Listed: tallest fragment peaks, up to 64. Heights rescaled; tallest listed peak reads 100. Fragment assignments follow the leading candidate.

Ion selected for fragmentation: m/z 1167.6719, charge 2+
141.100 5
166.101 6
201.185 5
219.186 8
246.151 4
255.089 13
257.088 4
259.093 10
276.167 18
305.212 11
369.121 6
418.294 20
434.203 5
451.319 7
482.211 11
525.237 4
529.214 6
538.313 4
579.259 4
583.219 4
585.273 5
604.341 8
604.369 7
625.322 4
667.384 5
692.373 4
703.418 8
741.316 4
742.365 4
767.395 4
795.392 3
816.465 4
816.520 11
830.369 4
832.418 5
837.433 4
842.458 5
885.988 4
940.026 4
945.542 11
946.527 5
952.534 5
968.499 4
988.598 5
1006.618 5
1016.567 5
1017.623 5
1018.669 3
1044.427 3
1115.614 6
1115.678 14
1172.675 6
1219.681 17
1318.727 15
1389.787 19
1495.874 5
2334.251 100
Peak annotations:
y_2 +TR 276.17
y_11 1219.68
y_12 +V 1318.73
y_13 +A 1389.79
y_15^2 +LE 816.47
b_1 +[iTRAQ8plex]-I 418.29
b_3 +GE 604.37
b_4 +V 703.42
b_5 +L 816.52
b_6 +E 945.54
b_8 +AV 1115.68
b_9 +G 1172.68
b_12 +PII 1495.87
tag ion 305.21
Suggested sequence: [iTRAQ8plex]-IGEVLEAVGPIIFLSTDTR [very strong]
Elemental formula: C99[13C]7H176N25[15N]O32 | Monoisotopic mass: 2333.3149 Da | Precursor mass error: +6.1 ppm | Explained intensity: 34% | Cleavages seen: 10 of 18 | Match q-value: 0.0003 | Precursor neutral mass: 2333.329 Da | Order not shown by the fragments: G2-E3, P10-I12, F13-D17, T18-R19

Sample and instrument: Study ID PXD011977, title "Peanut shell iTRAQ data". Sample from Arachis hypogaea. Experimental condition: run type: fraction series; material: shell; extract: high-pH reversed-phase peptide fraction; itraq channels: mixed treatment conditions. Digestion enzyme: trypsin. Spectra from TripleTOF 5600.